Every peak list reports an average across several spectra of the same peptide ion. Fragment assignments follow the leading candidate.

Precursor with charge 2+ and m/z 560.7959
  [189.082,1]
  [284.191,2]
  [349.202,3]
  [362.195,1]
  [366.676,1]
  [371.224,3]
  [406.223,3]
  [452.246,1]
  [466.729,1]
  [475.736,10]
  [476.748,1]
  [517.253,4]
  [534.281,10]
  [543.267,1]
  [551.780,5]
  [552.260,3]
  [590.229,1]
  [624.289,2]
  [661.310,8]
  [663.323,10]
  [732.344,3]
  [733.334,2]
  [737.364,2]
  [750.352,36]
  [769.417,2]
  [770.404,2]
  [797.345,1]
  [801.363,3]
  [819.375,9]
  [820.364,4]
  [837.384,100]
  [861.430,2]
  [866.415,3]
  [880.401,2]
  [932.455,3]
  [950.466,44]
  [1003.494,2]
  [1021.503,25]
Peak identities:
y8+: 837.384
y9+: 950.466
y7+: 750.352
y10+: 1021.503
y6+: 663.323
y5+: 534.281
y9++: 475.736
y8-H2O+: 819.375
precursor-H2O++: 551.780
y5-NH3+: 517.253
y8-NH3+: 820.364
b4+: 371.224
y9-H2O+: 932.455
y4+: 406.223
y7-H2O+: 732.344
y3+: 349.202
b3+: 284.191
y10-H2O+: 1003.494
y7-NH3+: 733.334
y7-H2O++: 366.676
y9-H2O++: 466.729
Sequence: VAISSEQGTTK
Match probability: 0.99
Alternative assignments: none found
Modified residues: none
Elemental formula: C46H81N13O19
Theoretical neutral mass: 1119.5772 Da
Matched intensity: 88%
Bonds covered: 8 of 10
Stretches of unproven order: T9-K11

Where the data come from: Sample species: Zea mays. Ion dissociation was performed by CID.